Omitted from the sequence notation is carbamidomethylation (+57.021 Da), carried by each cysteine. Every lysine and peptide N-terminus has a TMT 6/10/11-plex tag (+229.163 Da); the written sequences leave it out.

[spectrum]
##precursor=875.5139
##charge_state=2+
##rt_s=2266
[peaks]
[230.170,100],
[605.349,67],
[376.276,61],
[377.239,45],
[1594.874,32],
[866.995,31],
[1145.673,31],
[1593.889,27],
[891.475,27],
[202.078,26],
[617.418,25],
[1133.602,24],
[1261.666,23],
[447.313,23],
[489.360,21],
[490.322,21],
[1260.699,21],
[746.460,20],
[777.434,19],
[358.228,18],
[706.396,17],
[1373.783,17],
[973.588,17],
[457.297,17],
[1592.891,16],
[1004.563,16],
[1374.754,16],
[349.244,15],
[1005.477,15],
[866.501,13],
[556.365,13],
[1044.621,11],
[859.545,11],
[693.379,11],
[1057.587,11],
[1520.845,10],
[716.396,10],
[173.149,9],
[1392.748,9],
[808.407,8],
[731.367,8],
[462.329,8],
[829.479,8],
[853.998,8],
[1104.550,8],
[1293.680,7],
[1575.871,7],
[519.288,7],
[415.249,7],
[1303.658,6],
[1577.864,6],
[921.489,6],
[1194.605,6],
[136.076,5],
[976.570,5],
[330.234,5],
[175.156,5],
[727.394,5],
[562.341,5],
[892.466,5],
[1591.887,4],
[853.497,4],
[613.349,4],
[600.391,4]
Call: FIDTANLEQIK (confidence 0.99)
Elemental formula: C74[13C]8H134N16[15N]2O23 | Monoisotopic mass: 1749.0078 Da | Mass error: +3.1 ppm | Matched intensity: 64% | Cleavages seen: 10 of 10 | Precursor neutral mass: 1749.013 Da
Ions assigned: {"y1": 376.276, "y2": 489.360, "y3": 617.418, "y4": 746.460, "y5": 859.545, "y6": 973.588, "y7": 1044.621, "y8": 1145.673, "y9": 1260.699, "y10": 1373.783, "b1": 377.239, "b2": 490.322, "b3": 605.349, "b4": 706.396, "b5": 777.434, "b6": 891.475, "b7": 1004.563, "b8": 1133.602, "b9": 1261.666, "b10": 1374.754, "y3-NH3": 600.391, "a1": 349.244, "a2": 462.329, "a7": 976.570, "parent-H2O 2+": 866.501, "parent-NH3 2+": 866.995, "cleaved tag": 230.170}

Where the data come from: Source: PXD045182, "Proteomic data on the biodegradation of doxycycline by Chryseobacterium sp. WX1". The biological material was derived from Chryseobacterium sp. P567. Sample details: strain: WX1; material: cells; time: 24 h; medium: doxycycline degradation medium. Proteins were subjected to digestion with trypsin. Mass spectrometer: Orbitrap Exploris 480. Fragmentation method: HCD.